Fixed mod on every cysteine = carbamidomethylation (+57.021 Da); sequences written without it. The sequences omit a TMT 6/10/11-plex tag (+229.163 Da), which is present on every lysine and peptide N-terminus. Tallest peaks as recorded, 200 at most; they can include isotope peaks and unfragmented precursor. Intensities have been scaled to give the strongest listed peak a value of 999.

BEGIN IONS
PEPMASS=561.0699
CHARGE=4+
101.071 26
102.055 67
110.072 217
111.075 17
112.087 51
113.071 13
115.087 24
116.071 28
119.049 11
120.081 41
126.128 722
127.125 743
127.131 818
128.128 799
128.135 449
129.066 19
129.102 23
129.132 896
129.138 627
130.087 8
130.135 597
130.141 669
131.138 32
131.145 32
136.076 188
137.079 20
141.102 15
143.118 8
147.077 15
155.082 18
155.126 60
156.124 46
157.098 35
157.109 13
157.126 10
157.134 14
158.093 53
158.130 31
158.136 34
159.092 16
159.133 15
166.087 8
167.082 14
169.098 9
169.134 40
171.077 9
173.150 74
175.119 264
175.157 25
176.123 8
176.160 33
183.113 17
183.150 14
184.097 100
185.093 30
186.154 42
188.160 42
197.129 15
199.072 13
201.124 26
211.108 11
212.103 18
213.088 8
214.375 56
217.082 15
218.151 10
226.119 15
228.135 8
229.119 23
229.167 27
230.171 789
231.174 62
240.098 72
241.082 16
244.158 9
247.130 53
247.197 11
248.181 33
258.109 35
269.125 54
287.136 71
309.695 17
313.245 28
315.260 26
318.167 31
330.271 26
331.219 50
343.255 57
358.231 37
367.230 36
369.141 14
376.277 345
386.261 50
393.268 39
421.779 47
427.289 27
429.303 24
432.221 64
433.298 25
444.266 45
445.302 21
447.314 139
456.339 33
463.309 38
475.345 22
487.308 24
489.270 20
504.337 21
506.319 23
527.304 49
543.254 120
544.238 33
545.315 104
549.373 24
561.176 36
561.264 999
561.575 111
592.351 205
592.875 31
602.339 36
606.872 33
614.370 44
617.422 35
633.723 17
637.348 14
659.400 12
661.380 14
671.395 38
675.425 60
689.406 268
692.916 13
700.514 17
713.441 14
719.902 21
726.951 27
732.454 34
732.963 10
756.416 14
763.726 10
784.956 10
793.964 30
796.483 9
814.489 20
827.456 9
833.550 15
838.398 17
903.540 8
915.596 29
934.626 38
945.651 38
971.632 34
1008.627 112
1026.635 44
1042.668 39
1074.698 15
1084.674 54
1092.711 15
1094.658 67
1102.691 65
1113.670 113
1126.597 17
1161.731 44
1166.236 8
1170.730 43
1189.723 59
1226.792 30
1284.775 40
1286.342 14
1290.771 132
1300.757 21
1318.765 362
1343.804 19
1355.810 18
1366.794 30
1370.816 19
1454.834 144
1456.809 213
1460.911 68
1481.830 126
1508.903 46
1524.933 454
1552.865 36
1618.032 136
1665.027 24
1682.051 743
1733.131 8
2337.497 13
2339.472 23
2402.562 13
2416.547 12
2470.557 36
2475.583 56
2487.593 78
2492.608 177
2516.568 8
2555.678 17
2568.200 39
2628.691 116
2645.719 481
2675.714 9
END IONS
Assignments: 129.132 [reporter ion]; 127.131 [reporter ion]; 128.128 [reporter ion]; 230.171 [tag ion]; 127.125 [reporter ion]; 126.128 [reporter ion]; 130.141 [reporter ion]; 129.138 [reporter ion]; 130.135 [reporter ion]; 128.135 [reporter ion]; 1318.765 [b8+]; 376.277 [y1+]; 689.406 [y4+]; 592.351 [y3+]; 136.076 [immonium Y]; 1290.771 [a8+]; 1481.830 [b9+]; 545.315 [b3+]; 102.055 [immonium E]; 1102.691 [b6+]; 231.174 [tag ion 13C]; 1189.723 [b7+]; 1084.674 [b6-H2O+]; 527.304 [b3-H2O+]; 444.266 [b2+]; 1161.731 [a7+]; 671.395 [y4-H2O+]; 1552.865 [b10+]; 131.138 [reporter ion]; 131.145 [reporter ion]; 487.308 [y2-H2O+]; 1300.757 [b8-H2O+]; 137.079 [immonium Y 13C]; 1074.698 [a6+]; 244.158 [y2-H2O++]
Potential peptides: {"DVTISKSEYAPSEK": 0.99}
Modifications: only the fixed ones
Elemental formula: C91[13C]12H168N19[15N]3O32
Calculated mass: 2240.2509 Da
Matched intensity: 52%

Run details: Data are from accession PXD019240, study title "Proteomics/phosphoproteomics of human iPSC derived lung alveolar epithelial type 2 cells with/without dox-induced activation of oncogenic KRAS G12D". This one is from Homo sapiens. Protease for the digest: trypsin. The mass spectrometer was Q Exactive HF-X. Multiply charged fragments may be listed at their singly charged m/z, since the data were charge-deconvoluted.